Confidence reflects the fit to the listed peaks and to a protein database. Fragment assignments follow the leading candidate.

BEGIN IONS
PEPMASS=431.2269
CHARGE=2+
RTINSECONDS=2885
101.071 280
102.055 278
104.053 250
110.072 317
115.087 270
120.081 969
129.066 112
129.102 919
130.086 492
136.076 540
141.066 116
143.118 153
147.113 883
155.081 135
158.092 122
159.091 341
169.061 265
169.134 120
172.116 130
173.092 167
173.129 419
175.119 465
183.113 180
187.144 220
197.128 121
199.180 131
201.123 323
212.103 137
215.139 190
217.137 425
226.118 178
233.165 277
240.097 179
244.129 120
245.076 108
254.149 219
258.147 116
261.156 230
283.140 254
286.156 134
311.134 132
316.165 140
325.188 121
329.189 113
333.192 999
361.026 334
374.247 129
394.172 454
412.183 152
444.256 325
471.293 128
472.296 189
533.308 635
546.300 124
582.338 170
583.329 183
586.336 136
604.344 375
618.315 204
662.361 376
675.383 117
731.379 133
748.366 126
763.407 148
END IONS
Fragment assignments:
mz,ion
102.055,a1
129.102,y1-H2O
130.086,y1-NH3
147.113,y1
159.091,W immonium
169.061,b2-H2O
226.118,int(AAT-H2O)
240.097,b3-H2O
244.129,int(AAT)
311.134,b4-H2O
316.165,y2-NH3
329.189,y6-H2O(2+)
333.192,y2
412.183,b5-H2O
533.308,y4
586.336,y5-H2O
604.344,y5
675.383,y6
Plausible peptides: {"EGAATVWK": "99%"}
Mods: none
Elemental formula: C39H60N10O12
Monoisotopic mass: 860.4392 Da
Matched intensity: 37%
Bonds covered: 5 of 7
Protein's organism: Mus musculus
Precursor neutral mass: 860.439 Da

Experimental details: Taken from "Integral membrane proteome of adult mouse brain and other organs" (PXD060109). The biological material was derived from Mus musculus. Sample conditions: genotype: wild type; material: lung; extract: integral membrane fraction (carbonate-extracted); time: adult. The sample was digested using trypsin.